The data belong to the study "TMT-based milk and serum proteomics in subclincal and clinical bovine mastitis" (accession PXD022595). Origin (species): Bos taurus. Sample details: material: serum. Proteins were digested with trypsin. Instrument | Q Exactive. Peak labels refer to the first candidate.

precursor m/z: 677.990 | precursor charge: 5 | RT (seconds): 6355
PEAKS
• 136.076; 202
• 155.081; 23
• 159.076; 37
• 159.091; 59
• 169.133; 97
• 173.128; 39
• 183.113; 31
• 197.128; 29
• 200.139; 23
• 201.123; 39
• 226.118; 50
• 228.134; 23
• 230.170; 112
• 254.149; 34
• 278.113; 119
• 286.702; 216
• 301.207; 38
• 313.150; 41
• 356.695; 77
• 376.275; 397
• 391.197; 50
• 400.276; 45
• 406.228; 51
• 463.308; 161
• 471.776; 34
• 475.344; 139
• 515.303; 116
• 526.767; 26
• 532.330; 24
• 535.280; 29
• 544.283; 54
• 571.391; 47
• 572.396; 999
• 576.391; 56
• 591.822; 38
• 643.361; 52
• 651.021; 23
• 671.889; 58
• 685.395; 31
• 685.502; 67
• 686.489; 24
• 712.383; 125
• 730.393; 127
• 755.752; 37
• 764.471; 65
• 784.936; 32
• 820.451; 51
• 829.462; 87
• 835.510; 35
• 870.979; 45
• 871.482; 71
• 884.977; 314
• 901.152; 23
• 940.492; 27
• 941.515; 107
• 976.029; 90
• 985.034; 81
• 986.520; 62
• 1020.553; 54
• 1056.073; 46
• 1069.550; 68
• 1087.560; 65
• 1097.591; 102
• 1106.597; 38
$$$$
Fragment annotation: 376.28 (y1); 475.34 (y2); 572.40 (y3); 286.70 (y3^2); 301.21 (b1); 400.28 (b2); 515.30 (b3); 643.36 (b4); 730.39 (b5); 829.46 (b6); 671.89 (b10^2); 784.94 (b12^2); 820.45 (b13^2); 884.98 (b14^2); 941.52 (b15^2); 985.03 (b16^2); 1020.55 (b17^2); 1056.07 (b18^2); 1106.60 (b19^2); 712.38 (b5-H2O); 976.03 (b16-H2O^2); 1097.59 (b19-H2O^2); 159.08 (int. SA); 169.13 (int. PV-CO); 173.13 (int. LS-CO); 183.11 (int. LS-H2O); 197.13 (int. PV); 200.14 (int. NL-CO); 201.12 (int. LS); 228.13 (int. NL); 278.11 (int. YN); 391.20 (int. YNL); 136.08 (Y immonium); 230.17 (cleaved tag)
Sequence: (+229.16)-AVDQSVLLMRPEAELSAATVYNLLPVK(+229.16)
Reliability: confident, 99%
Calculated monoisotopic mass: 3384.9096 Da; Share of listed intensity explained: 74%; Bond coverage: 18 of 26; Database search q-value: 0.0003; Observed mass: 3384.914 Da; Order taken from the database: L7-R10, P11-E12, V20-L24